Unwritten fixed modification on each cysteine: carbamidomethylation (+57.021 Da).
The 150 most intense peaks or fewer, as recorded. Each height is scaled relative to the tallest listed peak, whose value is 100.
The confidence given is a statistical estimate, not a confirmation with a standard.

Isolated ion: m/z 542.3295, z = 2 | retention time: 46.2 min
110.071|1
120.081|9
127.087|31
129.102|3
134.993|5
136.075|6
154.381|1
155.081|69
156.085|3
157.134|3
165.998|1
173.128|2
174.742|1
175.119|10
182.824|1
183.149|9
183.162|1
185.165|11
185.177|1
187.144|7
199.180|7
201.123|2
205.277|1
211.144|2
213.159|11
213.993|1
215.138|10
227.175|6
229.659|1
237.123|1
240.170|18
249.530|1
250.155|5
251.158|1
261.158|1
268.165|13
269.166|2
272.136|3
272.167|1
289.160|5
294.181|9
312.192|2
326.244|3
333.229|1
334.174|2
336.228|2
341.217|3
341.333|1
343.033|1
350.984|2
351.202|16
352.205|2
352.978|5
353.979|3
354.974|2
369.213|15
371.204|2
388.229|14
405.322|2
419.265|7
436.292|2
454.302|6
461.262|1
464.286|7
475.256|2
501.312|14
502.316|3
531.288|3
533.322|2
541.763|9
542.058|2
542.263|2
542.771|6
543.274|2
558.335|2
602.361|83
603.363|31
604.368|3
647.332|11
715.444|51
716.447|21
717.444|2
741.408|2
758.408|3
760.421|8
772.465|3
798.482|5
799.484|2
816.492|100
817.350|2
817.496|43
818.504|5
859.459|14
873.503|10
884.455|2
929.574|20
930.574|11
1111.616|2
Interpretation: GPITITIVNR - 99%
Modified residues: none | Intensity explained: 79% | Protein match: CD44 antigen (CD44, P16070) | Species: Homo sapiens
Peak annotations: 175.119 (y1 +R), 289.160 (y2 +N), 388.229 (y3 +V), 501.312 (y4 +I), 602.361 (y5 +T), 715.444 (y6 +I), 816.492 (y7 +T), 929.574 (y8 +I), 155.081 (b2 +GP), 268.165 (b3 +I), 369.213 (b4 +T), 272.136 (y2-NH3), 371.204 (y3-NH3), 798.482 (y7-H2O), 250.155 (b3-H2O), 351.202 (b4-H2O), 464.286 (b5-H2O), 127.087 (a2), 240.170 (a3), 341.217 (a4), 533.322 (p-H2O^2+), 183.149 (int(PI-CO)), 185.165 (int(IV-CO)), 187.144 (int(IT-CO)), 211.144 (int(PI)), 213.159 (int(IV)), 215.138 (int(IT)), 294.181 (int(PIT-H2O)), 312.192 (int(PIT)), 156.085 (b2 M+1), 251.158 (b3-H2O M+1), 269.166 (b3 M+1), 352.205 (b4-H2O M+1), 502.316 (y4 M+1), 603.363 (y5 M+1), 604.368 (y5 M+2), 716.447 (y6 M+1), 717.444 (y6 M+2), 799.484 (y7-H2O M+1), 817.496 (y7 M+1), 818.504 (y7 M+2), 930.574 (y8 M+1)

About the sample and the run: Organism(s): Homo sapiens. The fragmentation method was HCD.